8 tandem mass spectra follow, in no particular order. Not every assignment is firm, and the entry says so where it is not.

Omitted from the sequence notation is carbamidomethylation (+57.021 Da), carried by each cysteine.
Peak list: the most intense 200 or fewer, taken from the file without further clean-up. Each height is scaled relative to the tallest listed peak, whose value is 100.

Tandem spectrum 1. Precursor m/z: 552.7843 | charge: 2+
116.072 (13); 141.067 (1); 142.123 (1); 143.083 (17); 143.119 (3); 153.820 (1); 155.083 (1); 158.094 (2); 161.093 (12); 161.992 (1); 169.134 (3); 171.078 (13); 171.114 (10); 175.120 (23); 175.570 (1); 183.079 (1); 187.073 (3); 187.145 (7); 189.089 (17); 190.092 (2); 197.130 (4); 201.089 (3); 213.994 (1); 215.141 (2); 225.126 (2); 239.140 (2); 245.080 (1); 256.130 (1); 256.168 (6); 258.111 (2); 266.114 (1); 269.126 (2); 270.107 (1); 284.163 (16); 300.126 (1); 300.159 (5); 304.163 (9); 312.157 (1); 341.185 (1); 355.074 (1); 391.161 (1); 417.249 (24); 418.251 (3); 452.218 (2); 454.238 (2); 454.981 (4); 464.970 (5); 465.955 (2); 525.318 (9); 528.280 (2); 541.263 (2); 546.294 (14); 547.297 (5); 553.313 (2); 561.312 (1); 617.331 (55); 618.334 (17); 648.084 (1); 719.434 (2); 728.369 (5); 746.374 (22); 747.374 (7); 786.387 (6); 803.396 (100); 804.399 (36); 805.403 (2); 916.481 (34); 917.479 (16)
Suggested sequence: STLGEAEIER [high, 99%]
PTMs: none
Molecular formula: C45H77N13O19
Monoisotopic mass: 1103.5459 Da
Share of listed intensity explained: 83%
Peak annotations:
y1 +R 175.12
y2 +E 304.16
y3 +I 417.25
y4 +E 546.29
y5 +A 617.33
y6 +E 746.37
y7 +G 803.40
y8 +L 916.48
b2 +ST 189.09
y1-NH3 158.09
y4-H2O 528.28
y6-H2O 728.37
b2-H2O 171.08
b3-H2O 284.16
b4-H2O 341.19
b6-H2O 541.26
a2 161.09
internal LG-CO 143.12
internal LG 171.11
internal EA-H2O 183.08
internal GE 187.07
internal TL-CO 187.15
internal TL-H2O 197.13
internal EA 201.09
internal TL 215.14
internal GEA 258.11
internal LGE 300.16
b2 13C 190.09
y3 13C 418.25
y4 13C 547.30
y5 13C 618.33
y6 13C 747.37
y7 13C 804.40
y7 13C2 805.40
y8 13C 917.48

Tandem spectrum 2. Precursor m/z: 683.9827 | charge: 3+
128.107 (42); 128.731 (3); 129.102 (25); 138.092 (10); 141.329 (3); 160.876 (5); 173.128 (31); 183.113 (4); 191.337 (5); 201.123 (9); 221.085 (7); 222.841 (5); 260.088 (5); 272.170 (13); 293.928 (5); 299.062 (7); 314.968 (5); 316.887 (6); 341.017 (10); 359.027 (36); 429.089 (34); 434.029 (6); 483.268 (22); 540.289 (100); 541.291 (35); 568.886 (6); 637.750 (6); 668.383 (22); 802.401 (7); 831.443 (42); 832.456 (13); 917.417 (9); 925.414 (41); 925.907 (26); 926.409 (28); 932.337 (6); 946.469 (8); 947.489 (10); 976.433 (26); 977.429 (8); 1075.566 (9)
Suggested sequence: VTSGDEEEEKDYKGPNPR [fairly high, 90%]
PTMs: none
Molecular formula: C85H132N24O35
Monoisotopic mass: 2048.9287 Da
Share of listed intensity explained: 47%
Peak annotations:
y2 +PR 272.17
y4 +PN 483.27
y5 +G 540.29
y6 +K 668.38
y7 +Y 831.44
y8 +D 946.47
y16 2+ 925.41
b2 +VT 201.12
b2-H2O 183.11
a2 173.13
internal SGD 260.09
y5 13C 541.29

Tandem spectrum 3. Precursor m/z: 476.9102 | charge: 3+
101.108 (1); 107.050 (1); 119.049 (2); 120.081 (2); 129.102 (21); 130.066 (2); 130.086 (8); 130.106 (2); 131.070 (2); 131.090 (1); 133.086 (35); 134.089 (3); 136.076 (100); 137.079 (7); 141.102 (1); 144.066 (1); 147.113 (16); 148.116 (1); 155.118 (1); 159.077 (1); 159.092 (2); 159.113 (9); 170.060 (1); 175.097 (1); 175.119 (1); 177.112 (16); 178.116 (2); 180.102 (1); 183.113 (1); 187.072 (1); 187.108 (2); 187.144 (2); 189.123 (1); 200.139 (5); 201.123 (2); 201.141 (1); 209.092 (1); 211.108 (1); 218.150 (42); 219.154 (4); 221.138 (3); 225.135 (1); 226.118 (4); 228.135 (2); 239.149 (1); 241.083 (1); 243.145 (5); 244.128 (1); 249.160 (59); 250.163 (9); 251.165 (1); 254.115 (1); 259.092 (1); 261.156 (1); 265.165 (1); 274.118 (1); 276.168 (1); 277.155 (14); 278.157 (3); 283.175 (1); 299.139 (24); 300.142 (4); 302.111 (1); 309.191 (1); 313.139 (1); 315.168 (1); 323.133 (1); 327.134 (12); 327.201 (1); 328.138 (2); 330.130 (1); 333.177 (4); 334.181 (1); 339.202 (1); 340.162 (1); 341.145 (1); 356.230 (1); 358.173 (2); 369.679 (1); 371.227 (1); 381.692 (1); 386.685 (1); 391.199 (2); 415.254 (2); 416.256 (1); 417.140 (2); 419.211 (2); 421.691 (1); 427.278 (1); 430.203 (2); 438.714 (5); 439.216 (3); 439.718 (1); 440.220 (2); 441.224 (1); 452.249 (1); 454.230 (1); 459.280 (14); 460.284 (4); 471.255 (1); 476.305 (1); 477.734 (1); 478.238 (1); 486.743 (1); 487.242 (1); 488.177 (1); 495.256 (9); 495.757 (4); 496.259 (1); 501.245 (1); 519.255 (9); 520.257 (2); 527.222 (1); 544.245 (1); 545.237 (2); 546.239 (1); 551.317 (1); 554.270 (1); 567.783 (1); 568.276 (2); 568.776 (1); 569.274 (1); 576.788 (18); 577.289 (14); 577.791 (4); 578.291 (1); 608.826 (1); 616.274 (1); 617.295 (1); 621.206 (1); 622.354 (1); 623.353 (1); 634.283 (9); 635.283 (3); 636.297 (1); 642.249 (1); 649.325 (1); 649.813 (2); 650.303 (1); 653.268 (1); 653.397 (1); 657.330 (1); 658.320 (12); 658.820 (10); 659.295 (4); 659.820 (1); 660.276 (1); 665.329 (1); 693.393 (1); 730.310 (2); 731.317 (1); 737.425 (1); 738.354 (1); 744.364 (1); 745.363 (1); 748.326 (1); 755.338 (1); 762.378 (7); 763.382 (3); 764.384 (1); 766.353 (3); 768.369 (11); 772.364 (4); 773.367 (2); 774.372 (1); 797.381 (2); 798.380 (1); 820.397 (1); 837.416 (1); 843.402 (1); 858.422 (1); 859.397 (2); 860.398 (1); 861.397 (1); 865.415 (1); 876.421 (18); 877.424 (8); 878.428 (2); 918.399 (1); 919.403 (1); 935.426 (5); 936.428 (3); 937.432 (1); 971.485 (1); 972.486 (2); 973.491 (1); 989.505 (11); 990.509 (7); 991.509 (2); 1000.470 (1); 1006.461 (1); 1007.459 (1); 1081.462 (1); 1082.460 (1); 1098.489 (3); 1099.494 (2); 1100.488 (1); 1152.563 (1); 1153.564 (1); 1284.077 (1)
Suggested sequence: IYYLNKN[Deamidated]WDAK [high, 99%]
PTMs: deamidation on N7
Molecular formula: C68H97N15O19
Monoisotopic mass: 1427.7085 Da
Share of listed intensity explained: 73%
Peak annotations:
y1 +K 147.11
y2 +A 218.15
y3 +D 333.18
y4 +W 519.26
y5 +N[Deamidated] 634.28
y6 +K 762.38
y6 2+ 381.69
y7 +N 876.42
y7 2+ 438.71
y8 +L 989.51
y8 2+ 495.26
y9 +Y 1152.56
y9 2+ 576.79
y10 2+ +Y 658.32
y10 3+ 439.22
b2 +IY 277.16
y1-H2O 129.10
y1-NH3 130.09
y2-H2O 200.14
y2-NH3 201.12
y3-H2O 315.17
y4-H2O 501.25
y5-H2O 616.27
y6-H2O 744.36
y7-NH3 859.40
y7-NH3 2+ 430.20
y8-H2O 971.49
y8-NH3 972.49
y8-NH3 2+ 486.74
y9-H2O 2+ 567.78
y9-NH3 2+ 568.28
y10-NH3 2+ 649.81
a2 249.16
internal DA-CO 159.08
internal DA 187.07
internal LN 228.14
internal NK 243.15
internal KN[Deamidated] 244.13
internal N[Deamidated]W-CO 274.12
internal YY-CO 299.14
internal N[Deamidated]W 302.11
internal YY 327.13
internal LNK 356.23
internal NKN[Deamidated] 358.17
internal YLN 391.20
internal N[Deamidated]WD 417.14
internal YYL 440.22
internal LNKN[Deamidated] 471.26
internal N[Deamidated]WDA 488.18
internal KN[Deamidated]WD 545.24
imm. K 101.11
imm. Y 136.08
imm. W 159.09
y1-H2O 13C 130.11
y1-NH3 13C 131.09
imm. Y 13C 137.08
y1 13C 148.12
y2-H2O 13C 201.14
y2 13C 219.15
a2 13C 250.16
a2 13C2 251.17
b2 13C 278.16
internal YY-CO 13C 300.14
internal YY 13C 328.14
y3 13C 334.18
internal YYL 13C 441.22
y8-NH3 2+ 13C 487.24
y8 2+ 13C 495.76
y8 2+ 13C2 496.26
y4 13C 520.26
internal KN[Deamidated]WD 13C 546.24
y9-NH3 2+ 13C 568.78
y9-NH3 2+ 13C2 569.27
y9 2+ 13C 577.29
y9 2+ 13C2 577.79
y9 2+ 13C3 578.29
y5 13C 635.28
y10 2+ 13C 658.82
y6-H2O 13C 745.36
y6 13C 763.38
y6 13C2 764.38
y7-NH3 13C 860.40
y7-NH3 13C2 861.40
y7 13C 877.42
y7 13C2 878.43
y8-NH3 13C 973.49
y8 13C 990.51
y8 13C2 991.51
y9 13C 1153.56

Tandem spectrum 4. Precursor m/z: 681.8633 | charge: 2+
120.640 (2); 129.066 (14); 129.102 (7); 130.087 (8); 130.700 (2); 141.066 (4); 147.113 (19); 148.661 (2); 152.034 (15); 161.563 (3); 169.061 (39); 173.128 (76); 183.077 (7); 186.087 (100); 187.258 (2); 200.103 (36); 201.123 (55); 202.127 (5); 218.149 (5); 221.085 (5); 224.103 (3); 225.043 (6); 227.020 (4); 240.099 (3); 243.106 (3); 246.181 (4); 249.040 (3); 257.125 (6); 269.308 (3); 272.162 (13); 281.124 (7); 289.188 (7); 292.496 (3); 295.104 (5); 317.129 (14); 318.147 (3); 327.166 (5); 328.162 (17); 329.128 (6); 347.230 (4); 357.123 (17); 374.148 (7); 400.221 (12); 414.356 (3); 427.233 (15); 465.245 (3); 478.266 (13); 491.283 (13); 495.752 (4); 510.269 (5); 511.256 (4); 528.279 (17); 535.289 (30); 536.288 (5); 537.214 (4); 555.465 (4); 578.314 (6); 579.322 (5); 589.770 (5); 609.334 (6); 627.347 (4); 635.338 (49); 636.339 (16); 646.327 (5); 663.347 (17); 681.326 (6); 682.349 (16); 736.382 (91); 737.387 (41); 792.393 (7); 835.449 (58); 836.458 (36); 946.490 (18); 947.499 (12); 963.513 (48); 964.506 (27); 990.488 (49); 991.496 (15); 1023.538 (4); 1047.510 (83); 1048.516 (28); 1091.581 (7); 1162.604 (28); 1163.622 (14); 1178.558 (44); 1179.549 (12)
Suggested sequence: TVAQQVTGSSGTVK [high, 99%]
PTMs: none
Molecular formula: C56H99N17O22
Monoisotopic mass: 1361.7151 Da
Share of listed intensity explained: 51%
Peak annotations:
y1 +K 147.11
y2 +V 246.18
y3 +T 347.23
y5 +SG 491.28
y6 +S 578.31
y7 +G 635.34
y8 +T 736.38
y9 +V 835.45
y10 +Q 963.51
y11 +Q 1091.58
y12 +A 1162.60
b2 +TV 201.12
b3 +A 272.16
b4 +Q 400.22
b5 +Q 528.28
b6 +V 627.35
y1-H2O 129.10
y1-NH3 130.09
y10-NH3 946.49
b5-H2O 510.27
b5-NH3 511.26
b6-H2O 609.33
a2 173.13
internal AQ 200.10
internal QQ 257.13
internal AQQ 328.16
internal VAQQ 427.23
b2 13C 202.13
y7 13C 636.34
y8 13C 737.39
y9 13C 836.46
y10-NH3 13C 947.50

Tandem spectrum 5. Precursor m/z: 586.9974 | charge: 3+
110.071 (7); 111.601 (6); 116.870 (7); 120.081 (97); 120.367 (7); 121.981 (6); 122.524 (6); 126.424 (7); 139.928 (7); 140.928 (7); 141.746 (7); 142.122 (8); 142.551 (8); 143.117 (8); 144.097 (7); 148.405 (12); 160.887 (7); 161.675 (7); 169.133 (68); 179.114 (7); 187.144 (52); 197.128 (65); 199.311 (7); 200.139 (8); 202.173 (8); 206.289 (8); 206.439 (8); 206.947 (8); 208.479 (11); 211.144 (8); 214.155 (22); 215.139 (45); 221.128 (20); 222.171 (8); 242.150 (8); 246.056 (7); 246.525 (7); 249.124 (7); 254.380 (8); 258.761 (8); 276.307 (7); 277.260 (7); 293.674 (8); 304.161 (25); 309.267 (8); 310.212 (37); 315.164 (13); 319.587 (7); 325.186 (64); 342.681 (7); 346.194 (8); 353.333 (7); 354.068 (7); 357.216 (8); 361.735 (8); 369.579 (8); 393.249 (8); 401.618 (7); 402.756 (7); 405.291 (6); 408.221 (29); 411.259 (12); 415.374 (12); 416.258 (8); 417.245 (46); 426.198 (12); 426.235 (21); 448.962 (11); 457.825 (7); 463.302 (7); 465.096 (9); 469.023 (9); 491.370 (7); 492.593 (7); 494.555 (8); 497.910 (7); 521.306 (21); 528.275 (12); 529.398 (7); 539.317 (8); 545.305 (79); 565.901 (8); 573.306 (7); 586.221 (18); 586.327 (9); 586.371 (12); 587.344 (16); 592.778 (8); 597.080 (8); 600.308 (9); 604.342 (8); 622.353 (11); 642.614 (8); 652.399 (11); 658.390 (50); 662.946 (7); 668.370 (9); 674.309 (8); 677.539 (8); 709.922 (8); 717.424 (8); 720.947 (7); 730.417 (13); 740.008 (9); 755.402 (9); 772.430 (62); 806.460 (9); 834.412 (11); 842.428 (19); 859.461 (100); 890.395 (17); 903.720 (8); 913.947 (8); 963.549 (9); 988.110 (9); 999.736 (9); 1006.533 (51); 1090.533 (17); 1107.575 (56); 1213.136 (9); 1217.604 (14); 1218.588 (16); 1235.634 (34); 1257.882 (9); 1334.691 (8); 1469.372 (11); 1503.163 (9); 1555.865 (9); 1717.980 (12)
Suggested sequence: ITIPVQTFSNLQIRE [high, 99%]
PTMs: none
Molecular formula: C79H131N21O24
Monoisotopic mass: 1757.9676 Da
Share of listed intensity explained: 53%
Peak annotations:
y2 +RE 304.16
y3 +I 417.25
y4 +Q 545.31
y5 +L 658.39
y6 +N 772.43
y7 +S 859.46
y8 +F 1006.53
y9 +T 1107.58
y10 +Q 1235.63
y11 +V 1334.69
b2 +IT 215.14
b6 652.40
b14 2+ 806.46
y4-NH3 528.28
y6-NH3 755.40
y7-NH3 842.43
b2-H2O 197.13
b3-H2O 310.21
a2 187.14
internal IP 211.14
internal LQ-CO 214.16
internal TF-CO 221.13
internal LQ 242.15
internal TF 249.12
internal SNL 315.16
internal PVQ 325.19
internal TIPV 411.26
internal PVQT 426.24
internal PVQTF 573.31
imm. F 120.08

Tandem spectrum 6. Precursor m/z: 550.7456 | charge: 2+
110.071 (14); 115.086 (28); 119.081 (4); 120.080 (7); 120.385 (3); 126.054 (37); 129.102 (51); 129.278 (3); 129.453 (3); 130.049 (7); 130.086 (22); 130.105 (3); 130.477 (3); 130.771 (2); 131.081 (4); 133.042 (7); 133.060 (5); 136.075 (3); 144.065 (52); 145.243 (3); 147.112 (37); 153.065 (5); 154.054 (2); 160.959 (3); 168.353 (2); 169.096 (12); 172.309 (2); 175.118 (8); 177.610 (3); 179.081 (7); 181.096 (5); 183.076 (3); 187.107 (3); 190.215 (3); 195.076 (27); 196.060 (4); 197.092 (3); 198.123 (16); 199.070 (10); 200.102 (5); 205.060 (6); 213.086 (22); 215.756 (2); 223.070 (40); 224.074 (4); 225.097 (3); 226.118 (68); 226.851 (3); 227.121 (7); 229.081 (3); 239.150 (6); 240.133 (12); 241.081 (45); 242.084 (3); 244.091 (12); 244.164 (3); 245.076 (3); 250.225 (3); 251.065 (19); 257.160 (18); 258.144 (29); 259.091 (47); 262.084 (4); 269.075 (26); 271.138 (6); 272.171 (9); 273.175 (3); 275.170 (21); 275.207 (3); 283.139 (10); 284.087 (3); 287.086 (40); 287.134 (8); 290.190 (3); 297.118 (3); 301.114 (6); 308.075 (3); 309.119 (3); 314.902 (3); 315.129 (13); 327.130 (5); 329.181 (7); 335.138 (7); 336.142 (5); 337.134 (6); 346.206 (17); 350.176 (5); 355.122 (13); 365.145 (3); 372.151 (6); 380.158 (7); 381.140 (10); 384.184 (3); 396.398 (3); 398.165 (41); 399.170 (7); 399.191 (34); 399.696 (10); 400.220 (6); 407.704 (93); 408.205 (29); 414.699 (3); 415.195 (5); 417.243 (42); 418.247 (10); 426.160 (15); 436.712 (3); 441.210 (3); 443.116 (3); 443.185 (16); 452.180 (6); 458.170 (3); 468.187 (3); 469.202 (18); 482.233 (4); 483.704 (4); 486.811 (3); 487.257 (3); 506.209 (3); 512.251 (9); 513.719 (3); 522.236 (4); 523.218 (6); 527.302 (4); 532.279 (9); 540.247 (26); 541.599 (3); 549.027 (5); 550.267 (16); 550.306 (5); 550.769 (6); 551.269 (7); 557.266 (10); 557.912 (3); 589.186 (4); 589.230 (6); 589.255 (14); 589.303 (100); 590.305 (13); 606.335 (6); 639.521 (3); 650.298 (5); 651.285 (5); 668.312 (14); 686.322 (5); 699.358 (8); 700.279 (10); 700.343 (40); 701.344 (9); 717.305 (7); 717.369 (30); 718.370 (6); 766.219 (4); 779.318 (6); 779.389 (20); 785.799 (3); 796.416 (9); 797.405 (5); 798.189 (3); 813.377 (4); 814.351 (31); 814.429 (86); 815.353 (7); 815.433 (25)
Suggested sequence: [Acetyl]-EDPQGDAAQK [high, 99%]
PTMs: acetylation on the N-terminus
Molecular formula: C44H69N13O20
Monoisotopic mass: 1099.4782 Da
Share of listed intensity explained: 36%
Peak annotations:
y1 +K 147.11
y2 +Q 275.17
y3 +A 346.21
y4 +A 417.24
y8 2+ 407.70
b2 +[Acetyl]-ED 287.09
y1-H2O 129.10
y1-NH3 130.09
y2-H2O 257.16
y2-NH3 258.14
y3-NH3 329.18
y4-NH3 400.22
y7-H2O 2+ 350.18
y8-NH3 2+ 399.19
b2-H2O 269.08
a1 144.07
a2 259.09
internal GDA 244.09
internal AAQ 271.14
internal PQG 283.14
internal QGD 301.11
internal GDAA 315.13
internal QGDA 372.15
internal DPQG 398.17
internal PQGDA 469.20
internal DPQG 13C 399.17
y8-NH3 2+ 13C 399.70
y8 2+ 13C 408.21
y4 13C 418.25

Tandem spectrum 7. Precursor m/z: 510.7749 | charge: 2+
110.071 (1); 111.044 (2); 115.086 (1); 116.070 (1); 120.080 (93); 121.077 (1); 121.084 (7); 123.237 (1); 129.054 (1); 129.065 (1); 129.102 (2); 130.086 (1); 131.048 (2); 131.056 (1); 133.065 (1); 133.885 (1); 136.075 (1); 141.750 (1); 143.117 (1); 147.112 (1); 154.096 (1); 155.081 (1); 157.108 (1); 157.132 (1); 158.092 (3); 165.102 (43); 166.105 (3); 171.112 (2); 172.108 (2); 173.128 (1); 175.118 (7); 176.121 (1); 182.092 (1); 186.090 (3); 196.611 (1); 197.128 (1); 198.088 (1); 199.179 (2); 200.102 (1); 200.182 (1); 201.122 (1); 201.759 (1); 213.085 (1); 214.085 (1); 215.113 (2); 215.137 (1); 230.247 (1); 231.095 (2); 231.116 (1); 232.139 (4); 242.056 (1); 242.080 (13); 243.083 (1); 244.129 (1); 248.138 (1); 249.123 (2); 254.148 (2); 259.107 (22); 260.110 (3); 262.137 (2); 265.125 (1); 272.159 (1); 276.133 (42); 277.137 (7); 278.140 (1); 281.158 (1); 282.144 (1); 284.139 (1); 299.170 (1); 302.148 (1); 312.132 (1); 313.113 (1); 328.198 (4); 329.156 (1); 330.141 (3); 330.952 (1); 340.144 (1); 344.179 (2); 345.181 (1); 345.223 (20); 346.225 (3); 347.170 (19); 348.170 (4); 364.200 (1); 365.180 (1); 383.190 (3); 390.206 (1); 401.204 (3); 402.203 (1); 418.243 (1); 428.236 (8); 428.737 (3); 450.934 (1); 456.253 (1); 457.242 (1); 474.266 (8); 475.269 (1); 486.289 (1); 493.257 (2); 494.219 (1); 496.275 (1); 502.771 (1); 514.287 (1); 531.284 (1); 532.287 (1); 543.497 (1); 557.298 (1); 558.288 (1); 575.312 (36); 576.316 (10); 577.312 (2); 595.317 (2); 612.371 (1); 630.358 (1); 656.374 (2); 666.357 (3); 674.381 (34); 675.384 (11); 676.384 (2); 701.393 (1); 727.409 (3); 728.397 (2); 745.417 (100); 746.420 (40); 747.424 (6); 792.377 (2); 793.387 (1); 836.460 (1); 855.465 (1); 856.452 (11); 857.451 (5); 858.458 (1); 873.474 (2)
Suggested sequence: FQAVTELGR [high, 99%]
PTMs: none
Molecular formula: C45H73N13O14
Monoisotopic mass: 1019.5400 Da
Share of listed intensity explained: 80%
Peak annotations:
y1 +R 175.12
y2 +G 232.14
y3 +L 345.22
y4 +E 474.27
y5 +T 575.31
y6 +V 674.38
y7 +A 745.42
y8 +Q 873.47
b2 +FQ 276.13
b3 +A 347.17
y1-H2O 157.11
y1-NH3 158.09
y2-NH3 215.11
y3-NH3 328.20
y4-H2O 456.25
y4-NH3 457.24
y5-H2O 557.30
y5-NH3 558.29
y6-H2O 656.37
y7-H2O 727.41
y7-NH3 728.40
y8-H2O 855.47
y8-NH3 856.45
b2-NH3 259.11
b3-H2O 329.16
b3-NH3 330.14
a2 248.14
internal AV-CO 143.12
internal AV 171.11
internal QA-CO 172.11
internal VT-CO 173.13
internal QA 200.10
internal VT 201.12
internal TE-H2O 213.09
internal TE 231.10
internal AVT-H2O 254.15
internal AVT 272.16
internal QAV 299.17
internal TEL 344.18
internal AVTE 401.20
imm. F 120.08
imm. F 13C 121.08
y1 13C 176.12
b2-NH3 13C 260.11
b2 13C 277.14
b2 13C2 278.14
internal TEL 13C 345.18
y3 13C 346.23
b3 13C 348.17
y4 13C 475.27
y5 13C 576.32
y6 13C 675.38
y6 13C2 676.38
y7 13C 746.42
y7 13C2 747.42
y8-NH3 13C 857.45
y8-NH3 13C2 858.46

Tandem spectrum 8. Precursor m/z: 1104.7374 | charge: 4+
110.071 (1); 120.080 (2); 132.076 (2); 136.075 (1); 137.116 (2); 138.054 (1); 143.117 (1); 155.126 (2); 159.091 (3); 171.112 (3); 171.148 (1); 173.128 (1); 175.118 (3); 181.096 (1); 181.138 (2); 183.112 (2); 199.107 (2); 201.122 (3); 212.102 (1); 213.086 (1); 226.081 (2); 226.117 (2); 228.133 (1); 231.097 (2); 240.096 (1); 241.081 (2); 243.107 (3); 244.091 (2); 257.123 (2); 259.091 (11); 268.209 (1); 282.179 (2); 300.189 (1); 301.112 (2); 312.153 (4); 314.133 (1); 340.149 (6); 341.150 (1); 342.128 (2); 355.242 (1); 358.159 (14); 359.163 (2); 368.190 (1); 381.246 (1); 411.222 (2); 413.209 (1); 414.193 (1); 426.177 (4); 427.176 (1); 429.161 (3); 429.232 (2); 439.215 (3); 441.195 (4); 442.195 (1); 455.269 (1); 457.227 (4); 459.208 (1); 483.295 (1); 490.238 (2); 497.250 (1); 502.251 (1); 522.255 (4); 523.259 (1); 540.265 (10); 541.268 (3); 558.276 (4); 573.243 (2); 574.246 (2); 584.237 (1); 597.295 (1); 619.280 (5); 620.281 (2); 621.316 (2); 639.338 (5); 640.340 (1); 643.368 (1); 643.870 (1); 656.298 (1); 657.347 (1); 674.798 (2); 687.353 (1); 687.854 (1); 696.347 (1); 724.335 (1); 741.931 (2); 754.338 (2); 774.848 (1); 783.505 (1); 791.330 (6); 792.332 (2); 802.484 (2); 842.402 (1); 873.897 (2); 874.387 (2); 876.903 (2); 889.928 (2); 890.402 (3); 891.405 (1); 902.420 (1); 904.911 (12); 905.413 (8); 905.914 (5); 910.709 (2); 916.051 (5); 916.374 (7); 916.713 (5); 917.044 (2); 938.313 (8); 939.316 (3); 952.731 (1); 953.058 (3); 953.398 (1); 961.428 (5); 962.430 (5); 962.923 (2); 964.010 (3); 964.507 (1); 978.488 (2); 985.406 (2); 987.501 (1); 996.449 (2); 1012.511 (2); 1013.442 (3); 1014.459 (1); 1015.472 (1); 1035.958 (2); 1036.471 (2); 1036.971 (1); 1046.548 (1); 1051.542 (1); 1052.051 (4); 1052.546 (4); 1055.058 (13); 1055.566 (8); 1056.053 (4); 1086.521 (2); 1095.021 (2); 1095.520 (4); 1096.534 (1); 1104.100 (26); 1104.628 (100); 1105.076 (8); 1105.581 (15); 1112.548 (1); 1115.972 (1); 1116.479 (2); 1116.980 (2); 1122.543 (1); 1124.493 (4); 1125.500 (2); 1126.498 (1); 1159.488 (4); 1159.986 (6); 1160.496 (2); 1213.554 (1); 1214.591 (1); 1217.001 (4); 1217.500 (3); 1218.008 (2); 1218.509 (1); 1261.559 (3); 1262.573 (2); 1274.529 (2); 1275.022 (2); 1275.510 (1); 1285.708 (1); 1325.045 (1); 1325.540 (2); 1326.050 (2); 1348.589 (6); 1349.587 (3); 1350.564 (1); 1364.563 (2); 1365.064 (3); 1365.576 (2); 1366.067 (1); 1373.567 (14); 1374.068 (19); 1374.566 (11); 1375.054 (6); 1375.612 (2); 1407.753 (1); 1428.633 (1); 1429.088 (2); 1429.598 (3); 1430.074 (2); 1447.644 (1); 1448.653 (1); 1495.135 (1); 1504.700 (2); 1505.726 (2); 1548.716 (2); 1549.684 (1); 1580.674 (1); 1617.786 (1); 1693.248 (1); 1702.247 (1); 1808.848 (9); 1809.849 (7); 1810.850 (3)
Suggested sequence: EEVVTVGNSVNEGLNQPTDDSCFDPYTVSHYAVGDEWER picked at isotope +1 [very low, 35%]; or EEVVTVGNSVN[Deamidated]EGLNQPTDDSCFDPYTVSHYAVGDEWER [very low, 15%]; or EEVVTVGN[Deamidated]SVNEGLNQPTDDSCFDPYTVSHYAVGDEWER [very low, 15%]; or EEVVTVGNSVNEGLN[Deamidated]QPTDDSCFDPYTVSHYAVGDEWER [very low, 15%]; or something else [very low, 20%]
Peak annotations (top candidate):
y1 +R 175.12
y3 +WE 490.24
y4 +E 619.28
y6 +GD 791.33
y7 +V 890.40
y8 +A 961.43
y9 +Y 1124.49
y10 +H 1261.56
y11 +S 1348.59
y11 2+ 674.80
y12 +V 1447.64
y12 2+ 724.34
y13 +T 1548.72
y13 2+ 774.85
y15 2+ +PY 904.91
y16 2+ +D 962.43
y17 2+ +F 1035.96
y18 2+ +C 1115.97
y19 2+ +S 1159.49
y20 2+ +D 1217.00
y21 2+ +D 1274.53
y22 2+ +T 1325.05
y23 2+ +P 1373.57
y23 3+ 916.05
b2 +EE 259.09
b3 +V 358.16
b4 +V 457.23
b5 +T 558.28
b6 +V 657.35
y23-H2O 2+ 1364.56
y24-NH3 2+ 1429.09
b2-H2O 241.08
b3-H2O 340.15
b4-H2O 439.22
b5-H2O 540.27
b6-H2O 639.34
b7-H2O 696.35
a2 231.10
a4 429.23
internal GL-CO 143.12
internal GL 171.11
internal VT-CO 173.13
internal PT-H2O 181.10
internal VT-H2O 183.11
internal PT 199.11
internal VT 201.12
internal DP 213.09
internal NE-H2O 226.08
internal QP 226.12
internal LN 228.13
internal NQ 243.11
internal NE 244.09
internal VVT-H2O 282.18
internal VVT 300.19
internal NEG 301.11
internal PTD 314.13
internal NEGL 414.19
internal PTDD 429.16
internal QPTD 442.20
imm. H 110.07
imm. F 120.08
imm. Y 136.08
imm. W 159.09
b3-H2O 13C 341.15
b3 13C 359.16
b5-H2O 13C 541.27
y4 13C 620.28
b6-H2O 13C 640.34
y6 13C 792.33
y7 13C 891.41
y15 2+ 13C 905.41
y15 2+ 13C2 905.91
y16 2+ 13C 962.92
y18 2+ 13C 1116.48
y18 2+ 13C2 1116.98
y9 13C 1125.50
y9 13C2 1126.50
y19 2+ 13C 1159.99
y19 2+ 13C2 1160.50
y20 2+ 13C 1217.50
y20 2+ 13C2 1218.01
y20 2+ 13C3 1218.51
y21 2+ 13C 1275.02
y22 2+ 13C 1325.54
y22 2+ 13C2 1326.05
y11 13C 1349.59
y23-H2O 2+ 13C 1365.06
y23-H2O 2+ 13C2 1365.58
y23-H2O 2+ 13C3 1366.07
y23 2+ 13C 1374.07
y23 2+ 13C2 1374.57
y24-NH3 2+ 13C 1429.60
y12 13C 1448.65

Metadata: The biological material was derived from Homo sapiens. Fragmentation = HCD.